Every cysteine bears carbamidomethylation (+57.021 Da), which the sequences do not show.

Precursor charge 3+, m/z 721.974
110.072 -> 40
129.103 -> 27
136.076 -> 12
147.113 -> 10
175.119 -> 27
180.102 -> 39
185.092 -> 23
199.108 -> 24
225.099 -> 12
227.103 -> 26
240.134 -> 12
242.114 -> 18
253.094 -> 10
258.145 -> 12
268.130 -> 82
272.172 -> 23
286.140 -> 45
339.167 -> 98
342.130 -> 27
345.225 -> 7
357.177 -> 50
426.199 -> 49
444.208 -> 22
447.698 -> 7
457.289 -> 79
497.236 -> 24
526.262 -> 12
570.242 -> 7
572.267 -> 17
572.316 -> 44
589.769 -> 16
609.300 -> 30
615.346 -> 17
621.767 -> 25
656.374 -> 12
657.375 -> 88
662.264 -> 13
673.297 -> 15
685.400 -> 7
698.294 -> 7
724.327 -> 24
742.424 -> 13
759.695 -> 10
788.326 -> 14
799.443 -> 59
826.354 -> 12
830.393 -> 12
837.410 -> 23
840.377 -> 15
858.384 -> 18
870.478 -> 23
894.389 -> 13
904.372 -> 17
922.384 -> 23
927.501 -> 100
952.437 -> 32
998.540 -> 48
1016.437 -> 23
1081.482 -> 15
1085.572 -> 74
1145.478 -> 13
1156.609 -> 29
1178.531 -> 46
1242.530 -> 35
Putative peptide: LM[Oxidation]DHGQSHPEDIDM[Oxidation]YSTR
Estimated confidence: near certain
Mods: oxidation on M2 and oxidation on M14
Formula: C88H134N26O34S2
Calculated mass: 2162.8997 Da
Protein: MICOS complex subunit MIC27 (APOOL, Q6UXV4)
Organism: Homo sapiens
Assignments: 175.119 = y1; 526.262 = y4; 673.297 = y5; 788.326 = y6; 1016.437 = y8; 1145.478 = y9; 1242.530 = y10; 621.767 = y10^2+; 826.354 = y14^2+; 698.294 = b6; 922.384 = b8; 609.300 = y5-CH4SO; 724.327 = y6-CH4SO; 837.410 = y7-CH4SO; 952.437 = y8-CH4SO; 1081.482 = y9-CH4SO; 1178.531 = y10-CH4SO; 589.769 = y10-CH4SO^2+; 858.384 = b8-CH4SO; 904.372 = b8-H2O; 894.389 = a8; 110.072 = immonium H; 136.076 = immonium Y

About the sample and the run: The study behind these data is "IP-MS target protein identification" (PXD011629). Sample details: material: SDS-PAGE gel band of immunoprecipitate; treatment: immunoprecipitation with monoclonal antibody; extract: antibody pull-down, in-gel digest. Digestion of the proteins employed trypsin. The experiment used HCD for fragmentation.